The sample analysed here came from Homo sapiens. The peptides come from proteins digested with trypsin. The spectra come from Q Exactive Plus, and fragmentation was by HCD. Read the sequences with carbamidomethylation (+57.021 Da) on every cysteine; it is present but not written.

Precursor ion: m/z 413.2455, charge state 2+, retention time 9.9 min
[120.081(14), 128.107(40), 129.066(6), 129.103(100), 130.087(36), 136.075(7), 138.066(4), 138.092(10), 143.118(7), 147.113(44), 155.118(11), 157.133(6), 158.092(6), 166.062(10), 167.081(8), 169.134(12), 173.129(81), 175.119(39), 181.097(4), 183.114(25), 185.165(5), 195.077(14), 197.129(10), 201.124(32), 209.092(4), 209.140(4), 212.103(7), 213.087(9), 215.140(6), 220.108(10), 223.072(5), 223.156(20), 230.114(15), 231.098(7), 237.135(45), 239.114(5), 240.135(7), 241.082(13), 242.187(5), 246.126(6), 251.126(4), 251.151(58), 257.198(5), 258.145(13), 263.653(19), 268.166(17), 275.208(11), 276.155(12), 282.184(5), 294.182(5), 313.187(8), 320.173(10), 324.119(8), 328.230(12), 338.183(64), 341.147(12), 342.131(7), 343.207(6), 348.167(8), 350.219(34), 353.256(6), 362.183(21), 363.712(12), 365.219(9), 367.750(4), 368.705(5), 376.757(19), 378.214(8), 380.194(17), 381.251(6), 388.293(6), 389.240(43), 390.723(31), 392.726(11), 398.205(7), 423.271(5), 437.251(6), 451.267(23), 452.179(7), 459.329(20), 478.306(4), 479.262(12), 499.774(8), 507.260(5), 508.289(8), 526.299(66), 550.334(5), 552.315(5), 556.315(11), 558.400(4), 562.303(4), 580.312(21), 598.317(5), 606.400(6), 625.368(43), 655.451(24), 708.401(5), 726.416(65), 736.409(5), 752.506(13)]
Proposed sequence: VTVHLEK (99%)
Modified residues: none | Elemental formula: C37H64N10O11 | Precursor mass error: +1.0 ppm | Share of listed intensity explained: 51% | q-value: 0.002 | Neutral mass: 824.476 Da | Cleavage: one end was not made by the enzyme
Identified fragments:
mz,ion
129.103,y1-H2O
130.087,y1-NH3
147.113,y1
173.129,a2
183.114,b2-H2O
201.124,b2
258.145,y2-H2O
263.653,y4^2
276.155,y2
282.184,b3-H2O
313.187,y5^2
320.173,int TVH-H2O
338.183,int TVH
350.219,int VHL
362.183,int HLE-H2O
363.712,y6^2
380.194,int HLE
389.240,y3
437.251,b4
451.267,int TVHL
479.262,int VHLE
508.289,y4-H2O
526.299,y4
550.334,b5
625.368,y5
708.401,y6-H2O
726.416,y6